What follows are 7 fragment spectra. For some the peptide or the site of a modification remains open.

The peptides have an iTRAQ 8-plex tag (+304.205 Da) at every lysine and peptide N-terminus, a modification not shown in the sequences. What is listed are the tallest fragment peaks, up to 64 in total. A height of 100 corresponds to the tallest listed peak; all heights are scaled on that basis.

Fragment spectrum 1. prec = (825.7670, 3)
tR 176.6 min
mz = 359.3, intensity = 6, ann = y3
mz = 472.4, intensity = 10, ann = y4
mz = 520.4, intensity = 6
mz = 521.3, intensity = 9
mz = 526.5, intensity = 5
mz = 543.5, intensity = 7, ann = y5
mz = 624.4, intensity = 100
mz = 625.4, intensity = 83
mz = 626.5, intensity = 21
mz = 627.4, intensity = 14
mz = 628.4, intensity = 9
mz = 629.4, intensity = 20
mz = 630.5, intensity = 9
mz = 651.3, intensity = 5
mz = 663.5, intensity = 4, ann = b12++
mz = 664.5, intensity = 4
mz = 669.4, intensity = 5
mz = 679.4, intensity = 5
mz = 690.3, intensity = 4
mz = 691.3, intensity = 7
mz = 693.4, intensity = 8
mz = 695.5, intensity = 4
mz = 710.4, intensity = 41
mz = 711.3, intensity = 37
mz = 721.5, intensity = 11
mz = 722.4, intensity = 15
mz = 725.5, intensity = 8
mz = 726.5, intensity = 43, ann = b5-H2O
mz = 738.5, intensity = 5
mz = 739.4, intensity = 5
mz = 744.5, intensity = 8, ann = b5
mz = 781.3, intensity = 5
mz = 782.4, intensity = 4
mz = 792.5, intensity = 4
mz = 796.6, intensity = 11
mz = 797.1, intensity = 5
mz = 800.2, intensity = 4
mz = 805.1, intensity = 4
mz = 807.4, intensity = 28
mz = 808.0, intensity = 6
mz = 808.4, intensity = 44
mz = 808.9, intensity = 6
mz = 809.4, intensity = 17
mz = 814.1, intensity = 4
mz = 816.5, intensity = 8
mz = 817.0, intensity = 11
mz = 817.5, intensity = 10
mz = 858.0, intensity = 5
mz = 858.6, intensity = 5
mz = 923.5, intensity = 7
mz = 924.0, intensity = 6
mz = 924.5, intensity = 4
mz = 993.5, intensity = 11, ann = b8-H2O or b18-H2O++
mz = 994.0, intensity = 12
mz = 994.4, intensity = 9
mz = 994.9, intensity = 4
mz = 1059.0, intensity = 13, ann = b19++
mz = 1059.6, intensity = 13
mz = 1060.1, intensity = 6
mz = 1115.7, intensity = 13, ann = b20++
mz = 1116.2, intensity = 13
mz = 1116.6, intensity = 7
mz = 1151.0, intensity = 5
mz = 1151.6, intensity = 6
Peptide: GN[Deamidated]GPLPLGGSGLMEEMSALLAR, probability 70%

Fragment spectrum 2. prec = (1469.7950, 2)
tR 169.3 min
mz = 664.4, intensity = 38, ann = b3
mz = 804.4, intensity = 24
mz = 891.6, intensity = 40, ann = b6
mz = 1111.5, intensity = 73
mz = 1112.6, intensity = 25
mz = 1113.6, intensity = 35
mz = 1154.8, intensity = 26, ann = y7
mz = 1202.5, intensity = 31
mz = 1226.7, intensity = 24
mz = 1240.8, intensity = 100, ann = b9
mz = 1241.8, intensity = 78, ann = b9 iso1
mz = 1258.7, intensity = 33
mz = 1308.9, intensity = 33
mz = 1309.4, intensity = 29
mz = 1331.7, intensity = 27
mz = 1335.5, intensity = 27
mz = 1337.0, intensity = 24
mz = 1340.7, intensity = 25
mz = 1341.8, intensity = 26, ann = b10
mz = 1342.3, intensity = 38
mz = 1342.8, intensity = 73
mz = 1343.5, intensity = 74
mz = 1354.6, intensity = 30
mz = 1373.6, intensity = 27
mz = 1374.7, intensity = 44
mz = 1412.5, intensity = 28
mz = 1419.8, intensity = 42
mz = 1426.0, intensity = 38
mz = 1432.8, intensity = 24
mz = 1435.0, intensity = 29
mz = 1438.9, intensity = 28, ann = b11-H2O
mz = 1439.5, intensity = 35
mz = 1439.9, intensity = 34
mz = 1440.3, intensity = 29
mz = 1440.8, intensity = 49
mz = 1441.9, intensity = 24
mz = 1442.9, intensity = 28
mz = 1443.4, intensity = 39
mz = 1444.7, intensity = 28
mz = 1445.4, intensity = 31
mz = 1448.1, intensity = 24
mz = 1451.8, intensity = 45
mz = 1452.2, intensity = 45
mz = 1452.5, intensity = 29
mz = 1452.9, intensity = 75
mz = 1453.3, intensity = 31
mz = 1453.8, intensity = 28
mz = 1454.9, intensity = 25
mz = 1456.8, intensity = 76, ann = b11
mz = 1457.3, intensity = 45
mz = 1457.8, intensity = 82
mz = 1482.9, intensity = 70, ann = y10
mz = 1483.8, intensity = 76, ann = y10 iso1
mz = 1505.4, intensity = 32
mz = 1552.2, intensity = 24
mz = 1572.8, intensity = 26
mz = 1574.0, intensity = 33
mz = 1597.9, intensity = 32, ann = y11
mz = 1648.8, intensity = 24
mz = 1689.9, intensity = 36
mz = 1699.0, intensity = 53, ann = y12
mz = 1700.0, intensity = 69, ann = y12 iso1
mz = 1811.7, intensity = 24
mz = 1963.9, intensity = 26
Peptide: LFVGGLSFDTN[Deamidated]EQALEQVFSK, probability 60%; LFVGGLSFDTNEQALEQ[Deamidated]VFSK, probability 10%; LFVGGLSFDTNEQ[Deamidated]ALEQVFSK, probability 5%

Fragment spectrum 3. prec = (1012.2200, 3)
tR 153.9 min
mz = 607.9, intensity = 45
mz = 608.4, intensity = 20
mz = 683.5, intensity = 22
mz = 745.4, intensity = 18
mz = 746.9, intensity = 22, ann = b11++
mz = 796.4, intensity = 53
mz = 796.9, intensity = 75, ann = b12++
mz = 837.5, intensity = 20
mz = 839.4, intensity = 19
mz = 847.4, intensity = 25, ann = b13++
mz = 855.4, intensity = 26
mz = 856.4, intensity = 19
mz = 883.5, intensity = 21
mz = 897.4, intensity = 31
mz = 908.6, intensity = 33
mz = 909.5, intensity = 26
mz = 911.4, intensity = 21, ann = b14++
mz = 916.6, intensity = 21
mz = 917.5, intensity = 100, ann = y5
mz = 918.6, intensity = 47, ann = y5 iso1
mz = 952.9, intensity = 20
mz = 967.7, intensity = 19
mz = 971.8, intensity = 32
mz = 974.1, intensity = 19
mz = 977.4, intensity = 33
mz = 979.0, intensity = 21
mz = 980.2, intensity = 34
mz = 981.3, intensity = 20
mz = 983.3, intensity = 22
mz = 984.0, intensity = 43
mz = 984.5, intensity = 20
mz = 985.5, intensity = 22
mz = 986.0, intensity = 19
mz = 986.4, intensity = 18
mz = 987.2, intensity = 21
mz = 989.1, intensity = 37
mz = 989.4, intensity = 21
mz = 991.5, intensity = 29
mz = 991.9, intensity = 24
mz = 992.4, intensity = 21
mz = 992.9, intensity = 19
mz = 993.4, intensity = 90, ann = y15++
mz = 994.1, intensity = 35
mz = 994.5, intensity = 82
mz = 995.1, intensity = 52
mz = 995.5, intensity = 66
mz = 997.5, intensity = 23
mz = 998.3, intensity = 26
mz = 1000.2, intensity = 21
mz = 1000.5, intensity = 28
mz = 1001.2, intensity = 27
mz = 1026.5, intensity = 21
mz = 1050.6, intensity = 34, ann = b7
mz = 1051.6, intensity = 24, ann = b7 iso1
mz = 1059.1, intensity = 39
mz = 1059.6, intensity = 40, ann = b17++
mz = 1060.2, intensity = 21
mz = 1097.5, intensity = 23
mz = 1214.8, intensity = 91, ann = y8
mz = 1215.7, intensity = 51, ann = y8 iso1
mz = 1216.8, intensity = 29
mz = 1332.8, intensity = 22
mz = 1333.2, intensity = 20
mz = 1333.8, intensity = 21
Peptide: LLDFGSLSNLQVTQPTVGM[Oxidation]N[Deamidated]FK, probability 60%

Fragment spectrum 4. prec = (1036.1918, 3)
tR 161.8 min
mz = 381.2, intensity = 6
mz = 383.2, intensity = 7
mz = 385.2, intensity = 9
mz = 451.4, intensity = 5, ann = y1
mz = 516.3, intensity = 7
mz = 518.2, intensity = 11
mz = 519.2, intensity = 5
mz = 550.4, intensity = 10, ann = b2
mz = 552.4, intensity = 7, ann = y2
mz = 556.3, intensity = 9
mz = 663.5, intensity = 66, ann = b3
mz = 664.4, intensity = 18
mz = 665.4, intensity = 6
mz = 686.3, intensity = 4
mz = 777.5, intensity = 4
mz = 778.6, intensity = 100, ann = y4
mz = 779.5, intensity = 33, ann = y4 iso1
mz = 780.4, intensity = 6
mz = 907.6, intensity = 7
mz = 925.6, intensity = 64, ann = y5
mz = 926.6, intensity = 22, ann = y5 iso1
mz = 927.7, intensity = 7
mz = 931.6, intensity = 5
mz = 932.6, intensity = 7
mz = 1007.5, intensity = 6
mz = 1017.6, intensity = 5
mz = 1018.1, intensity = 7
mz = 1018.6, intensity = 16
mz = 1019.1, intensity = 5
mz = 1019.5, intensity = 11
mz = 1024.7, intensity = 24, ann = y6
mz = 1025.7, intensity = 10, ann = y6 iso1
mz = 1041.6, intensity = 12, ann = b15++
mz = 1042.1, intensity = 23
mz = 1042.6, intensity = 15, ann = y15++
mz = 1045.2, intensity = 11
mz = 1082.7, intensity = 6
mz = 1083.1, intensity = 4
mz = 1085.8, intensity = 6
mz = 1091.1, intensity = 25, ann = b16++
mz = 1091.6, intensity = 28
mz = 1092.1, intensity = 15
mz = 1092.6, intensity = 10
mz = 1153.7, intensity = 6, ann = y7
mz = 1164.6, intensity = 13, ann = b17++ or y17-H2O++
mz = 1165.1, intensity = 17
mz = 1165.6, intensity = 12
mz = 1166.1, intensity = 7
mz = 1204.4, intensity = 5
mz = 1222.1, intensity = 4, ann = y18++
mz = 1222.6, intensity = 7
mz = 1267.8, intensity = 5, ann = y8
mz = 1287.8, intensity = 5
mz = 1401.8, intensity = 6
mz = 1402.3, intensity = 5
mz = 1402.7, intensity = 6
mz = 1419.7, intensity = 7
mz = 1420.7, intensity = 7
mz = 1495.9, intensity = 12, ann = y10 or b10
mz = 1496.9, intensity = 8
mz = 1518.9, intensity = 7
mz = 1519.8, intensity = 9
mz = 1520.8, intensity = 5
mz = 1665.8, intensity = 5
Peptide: NMIPFDQMTIDDLNEVFPETK at M+1, probability 55%; N[Deamidated]MIPFDQMTIDDLNEVFPETK, probability 10%; NMIPFDQ[Deamidated]MTIDDLNEVFPETK, probability 10%

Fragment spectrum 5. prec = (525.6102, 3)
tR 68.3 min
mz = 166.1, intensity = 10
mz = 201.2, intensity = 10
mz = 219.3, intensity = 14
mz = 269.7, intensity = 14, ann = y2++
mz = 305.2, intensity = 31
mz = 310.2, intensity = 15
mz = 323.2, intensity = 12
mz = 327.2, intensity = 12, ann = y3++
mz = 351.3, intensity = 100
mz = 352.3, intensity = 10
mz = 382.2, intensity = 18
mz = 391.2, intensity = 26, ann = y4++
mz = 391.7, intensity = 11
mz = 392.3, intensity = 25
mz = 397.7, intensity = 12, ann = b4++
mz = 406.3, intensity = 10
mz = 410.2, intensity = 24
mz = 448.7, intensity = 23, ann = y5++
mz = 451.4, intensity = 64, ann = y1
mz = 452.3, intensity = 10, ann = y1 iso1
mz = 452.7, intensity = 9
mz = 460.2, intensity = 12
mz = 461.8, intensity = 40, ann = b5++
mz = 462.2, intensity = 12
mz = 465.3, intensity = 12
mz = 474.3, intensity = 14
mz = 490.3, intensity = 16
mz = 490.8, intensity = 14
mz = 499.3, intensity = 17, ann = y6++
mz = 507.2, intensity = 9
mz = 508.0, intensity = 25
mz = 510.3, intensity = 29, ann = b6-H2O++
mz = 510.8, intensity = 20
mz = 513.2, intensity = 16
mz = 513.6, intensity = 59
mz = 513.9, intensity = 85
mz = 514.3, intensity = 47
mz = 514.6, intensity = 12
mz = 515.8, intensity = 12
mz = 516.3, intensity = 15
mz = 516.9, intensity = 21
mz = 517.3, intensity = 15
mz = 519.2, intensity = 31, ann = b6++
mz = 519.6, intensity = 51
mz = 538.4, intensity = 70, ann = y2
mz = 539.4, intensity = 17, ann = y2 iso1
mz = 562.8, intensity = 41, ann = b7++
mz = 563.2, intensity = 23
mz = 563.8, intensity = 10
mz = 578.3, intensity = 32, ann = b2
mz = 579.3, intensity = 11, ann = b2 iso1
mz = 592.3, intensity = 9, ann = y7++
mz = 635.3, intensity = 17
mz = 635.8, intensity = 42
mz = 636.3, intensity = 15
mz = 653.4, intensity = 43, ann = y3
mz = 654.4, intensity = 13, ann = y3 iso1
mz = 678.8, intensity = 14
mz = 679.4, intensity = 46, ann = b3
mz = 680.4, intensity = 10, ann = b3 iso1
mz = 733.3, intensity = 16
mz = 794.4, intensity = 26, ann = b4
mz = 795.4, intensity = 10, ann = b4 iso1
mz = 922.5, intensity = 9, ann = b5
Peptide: SWTDQDSK, probability 99%
Modifications: only the fixed ones
Formula: C54[13C]14H107N17[15N]2O23
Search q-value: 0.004

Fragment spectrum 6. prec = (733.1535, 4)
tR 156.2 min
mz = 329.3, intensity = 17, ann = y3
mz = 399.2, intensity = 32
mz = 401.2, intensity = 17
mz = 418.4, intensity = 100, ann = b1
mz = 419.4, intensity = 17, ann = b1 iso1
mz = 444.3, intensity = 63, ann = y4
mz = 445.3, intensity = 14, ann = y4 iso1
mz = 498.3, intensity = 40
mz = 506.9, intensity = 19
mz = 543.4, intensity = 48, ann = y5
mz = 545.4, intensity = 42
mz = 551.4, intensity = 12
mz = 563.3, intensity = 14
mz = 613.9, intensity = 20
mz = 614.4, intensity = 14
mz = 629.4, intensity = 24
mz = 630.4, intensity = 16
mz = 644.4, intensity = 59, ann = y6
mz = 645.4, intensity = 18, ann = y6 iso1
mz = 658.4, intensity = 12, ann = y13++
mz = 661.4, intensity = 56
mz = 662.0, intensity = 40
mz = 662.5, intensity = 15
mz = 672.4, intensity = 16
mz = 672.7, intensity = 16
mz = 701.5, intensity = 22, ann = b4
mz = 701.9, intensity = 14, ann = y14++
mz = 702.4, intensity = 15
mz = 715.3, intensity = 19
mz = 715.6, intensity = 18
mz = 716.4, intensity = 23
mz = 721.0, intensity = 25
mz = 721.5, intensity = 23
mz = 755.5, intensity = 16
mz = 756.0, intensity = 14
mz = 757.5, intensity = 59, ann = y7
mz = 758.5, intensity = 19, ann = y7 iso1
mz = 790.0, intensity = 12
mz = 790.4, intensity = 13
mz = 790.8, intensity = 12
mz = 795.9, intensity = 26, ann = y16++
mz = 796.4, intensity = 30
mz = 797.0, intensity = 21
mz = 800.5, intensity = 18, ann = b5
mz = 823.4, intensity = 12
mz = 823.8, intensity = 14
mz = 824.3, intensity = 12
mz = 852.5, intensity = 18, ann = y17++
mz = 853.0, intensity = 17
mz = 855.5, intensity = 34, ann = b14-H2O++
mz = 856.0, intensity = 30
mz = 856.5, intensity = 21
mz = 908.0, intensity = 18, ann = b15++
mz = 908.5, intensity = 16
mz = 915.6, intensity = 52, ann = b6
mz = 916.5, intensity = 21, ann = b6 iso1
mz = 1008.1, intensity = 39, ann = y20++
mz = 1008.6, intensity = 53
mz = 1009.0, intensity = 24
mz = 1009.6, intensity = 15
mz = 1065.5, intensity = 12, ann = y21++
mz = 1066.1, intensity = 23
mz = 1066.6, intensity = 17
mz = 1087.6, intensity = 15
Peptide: IPADVDPLTITSSLSSDGVLTVN[Deamidated]GPR, probability 90%
Modifications: deamidation on N23
Formula: C120[13C]7H213N32[15N]O45

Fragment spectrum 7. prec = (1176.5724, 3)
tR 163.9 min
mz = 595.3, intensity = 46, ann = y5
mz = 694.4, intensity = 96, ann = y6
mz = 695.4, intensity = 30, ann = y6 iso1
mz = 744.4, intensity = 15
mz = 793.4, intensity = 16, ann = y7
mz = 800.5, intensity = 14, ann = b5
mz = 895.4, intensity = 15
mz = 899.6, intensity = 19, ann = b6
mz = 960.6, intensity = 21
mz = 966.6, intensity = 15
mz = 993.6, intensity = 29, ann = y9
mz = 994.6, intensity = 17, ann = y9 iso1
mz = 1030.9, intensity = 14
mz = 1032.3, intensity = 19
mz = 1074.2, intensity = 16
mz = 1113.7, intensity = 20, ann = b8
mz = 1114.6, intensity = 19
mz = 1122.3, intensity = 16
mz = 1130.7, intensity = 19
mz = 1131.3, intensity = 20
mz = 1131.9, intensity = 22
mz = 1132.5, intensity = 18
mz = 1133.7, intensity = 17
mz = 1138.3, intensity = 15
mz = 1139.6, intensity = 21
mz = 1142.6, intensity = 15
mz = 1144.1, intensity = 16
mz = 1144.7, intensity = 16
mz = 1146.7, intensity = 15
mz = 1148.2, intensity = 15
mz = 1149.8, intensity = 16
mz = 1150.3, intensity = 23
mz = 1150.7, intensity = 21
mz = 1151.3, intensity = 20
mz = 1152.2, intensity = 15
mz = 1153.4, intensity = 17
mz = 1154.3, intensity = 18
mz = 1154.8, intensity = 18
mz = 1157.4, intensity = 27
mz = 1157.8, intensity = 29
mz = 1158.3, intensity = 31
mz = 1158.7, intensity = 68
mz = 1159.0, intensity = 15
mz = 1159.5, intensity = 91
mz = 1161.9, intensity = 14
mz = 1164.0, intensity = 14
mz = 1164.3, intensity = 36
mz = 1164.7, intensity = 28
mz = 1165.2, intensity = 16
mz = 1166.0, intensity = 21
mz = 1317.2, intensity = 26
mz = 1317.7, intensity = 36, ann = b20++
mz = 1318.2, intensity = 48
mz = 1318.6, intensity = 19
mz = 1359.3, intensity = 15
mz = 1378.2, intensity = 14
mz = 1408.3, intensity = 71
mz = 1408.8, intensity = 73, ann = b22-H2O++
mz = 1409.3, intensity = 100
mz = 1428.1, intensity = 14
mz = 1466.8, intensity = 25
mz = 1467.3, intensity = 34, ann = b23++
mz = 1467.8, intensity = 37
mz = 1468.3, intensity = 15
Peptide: NPNAVVTLEN[Deamidated]WQFEEWGSQVTVVSSDMR, probability 15%; NPNAVVTLENWQ[Deamidated]FEEWGSQVTVVSSDMR, probability 10%; NPNAVVTLENWQFEEWGSQ[Deamidated]VTVVSSDMR, probability 10%

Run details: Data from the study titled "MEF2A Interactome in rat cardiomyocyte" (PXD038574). In terms of species, the sample is from Rattus norvegicus. Recorded for this sample: strain: Sprague Dawley; material: primary neonatal cardiomyocytes; treatment: anti-Flag immunoprecipitation; medium: DMEM/F12 with 10% fetal bovine serum; mixed conditions: 3 Flag-MEF2A transfected and 3 non-transfected control IPs. Cleaved with trypsin. Instrument and fragmentation method: Orbitrap Fusion, CID. Fragment tolerance: 0.5 m/z.